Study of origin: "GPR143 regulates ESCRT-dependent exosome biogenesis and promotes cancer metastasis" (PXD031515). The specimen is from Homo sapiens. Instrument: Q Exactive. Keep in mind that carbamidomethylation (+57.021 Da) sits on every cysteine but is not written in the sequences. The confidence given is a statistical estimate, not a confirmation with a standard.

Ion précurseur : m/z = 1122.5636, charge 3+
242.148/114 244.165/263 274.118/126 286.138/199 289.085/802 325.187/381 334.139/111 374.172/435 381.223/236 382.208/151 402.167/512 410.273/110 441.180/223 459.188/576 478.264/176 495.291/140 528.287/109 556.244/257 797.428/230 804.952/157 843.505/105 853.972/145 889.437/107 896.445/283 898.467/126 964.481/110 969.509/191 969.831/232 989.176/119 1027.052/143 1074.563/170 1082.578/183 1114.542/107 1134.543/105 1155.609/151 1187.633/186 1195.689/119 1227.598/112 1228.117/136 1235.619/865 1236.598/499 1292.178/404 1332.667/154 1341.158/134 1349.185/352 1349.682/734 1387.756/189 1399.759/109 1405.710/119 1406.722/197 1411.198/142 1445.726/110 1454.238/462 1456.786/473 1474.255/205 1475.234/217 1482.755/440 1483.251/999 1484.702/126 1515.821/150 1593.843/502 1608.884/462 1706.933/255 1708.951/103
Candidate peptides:
#1 (+42.01)-MDLGPLNICEEMTILHGGFLLAEQLFHPK - 0.99
Modified residues: acetylation on the N-terminus; Chemical formula: C152H237N37O43S3; Calculated monoisotopic mass: 3364.6658 Da; Share of listed intensity explained: 73%; Bond coverage: 19 of 28; Taxon: Homo sapiens; Measured neutral mass: 3364.669 Da; Order taken from the database: M1-D2, E10-I14, G18-F19, E23-L25, P28-K29
Fragment ions:
244.165 → y_2
381.223 → y_3
528.287 → y_4
898.467 → y_7
969.509 → y_8
1082.578 → y_9
1195.689 → y_10
1399.759 → y_12
1456.786 → y_13
1593.843 → y_14
797.428 → y_14(2+)
1706.933 → y_15
853.972 → y_15(2+)
1155.609 → y_20(2+)
1235.619 → y_21(2+)
1292.178 → y_22(2+)
1349.185 → y_23(2+)
1405.710 → y_24(2+)
1454.238 → y_25(2+)
1482.755 → y_26(2+)
289.085 → b_2
402.167 → b_3
459.188 → b_4
556.244 → b_5
896.445 → b_8
1445.726 → y_25-NH3(2+)
1474.255 → y_26-NH3(2+)
441.180 → b_4-H2O
1411.198 → b_25-NH3(2+)
1484.702 → b_26-NH3(2+)
374.172 → a_3
242.148 → QL internal
274.118 → IC internal
286.138 → DLG internal
325.187 → PLN internal
382.208 → GPLN internal
1349.682 → y_23(2+) M+1
1483.251 → y_26(2+) M+1